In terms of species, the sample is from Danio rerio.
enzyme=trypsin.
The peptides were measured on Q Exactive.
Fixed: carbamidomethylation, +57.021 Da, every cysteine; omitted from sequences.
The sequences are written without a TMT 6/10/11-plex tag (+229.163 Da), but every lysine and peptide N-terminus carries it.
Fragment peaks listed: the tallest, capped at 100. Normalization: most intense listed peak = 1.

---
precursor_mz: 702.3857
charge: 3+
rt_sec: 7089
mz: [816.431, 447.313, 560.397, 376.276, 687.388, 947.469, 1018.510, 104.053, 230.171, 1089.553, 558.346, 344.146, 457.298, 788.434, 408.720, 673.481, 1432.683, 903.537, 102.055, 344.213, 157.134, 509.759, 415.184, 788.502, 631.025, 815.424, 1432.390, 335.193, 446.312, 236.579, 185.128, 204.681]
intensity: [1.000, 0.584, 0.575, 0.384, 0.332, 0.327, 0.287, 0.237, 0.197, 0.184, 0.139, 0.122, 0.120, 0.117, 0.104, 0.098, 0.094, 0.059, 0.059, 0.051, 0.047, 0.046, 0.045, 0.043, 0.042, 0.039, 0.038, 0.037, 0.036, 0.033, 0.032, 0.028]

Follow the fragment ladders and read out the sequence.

The precursor at m/z 702.3857, charge 3+, has a neutral mass of 2104.135 Da.

Beginning at water plus a proton (19.018), read the y ions from the C-terminus:
y1 376.276: +357.258 = K(+229.16)
y2 447.313: +71.037 = A
y3 560.397: +113.084 = L/I
y4 673.481: +113.084 = L/I
y5 788.502: +115.021 = D
y6 903.537: +115.035 = D
Gap from the last y ion to MH+: 1201.61 = an unassigned stretch

In the b series, reading runs from the N-terminus and begins at a proton (1.007):
b1 344.213: +343.206 = N with the terminal +229.16
b2 457.298: +113.085 = L/I
b3 558.346: +101.048 = T
b4 687.388: +129.042 = E
b5 816.431: +129.043 = E
b6 947.469: +131.038 = M
b7 1018.510: +71.041 = A
b8 1089.553: +71.043 = A
b ion 1432.683: +343.130 = an unassigned stretch

Given the precursor mass, the b ion at 1089.553 and the y ion at 903.537 break bonds that are 113.06 apart: L/I

The peptide matched here is NLTEEMAALDDIIAK; its mass is calculated as 2104.149 Da. Telling L from I takes more than these masses.

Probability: 99%
Assignments: b5+ = 816.431, y2+ = 447.313, y3+ = 560.397, y1+ = 376.276, b4+ = 687.388, b6+ = 947.469, b7+ = 1018.510, M immonium = 104.053, tag ion = 230.171, b8+ = 1089.553, b3+ = 558.346, internal LDD = 344.146, b2+ = 457.298, a5+ = 788.434, y4+ = 673.481, b11+ = 1432.683, y6+ = 903.537, E immonium = 102.055, b1+ = 344.213, internal AL-CO = 157.134, internal ALDD = 415.184, y5+ = 788.502, internal AL = 185.128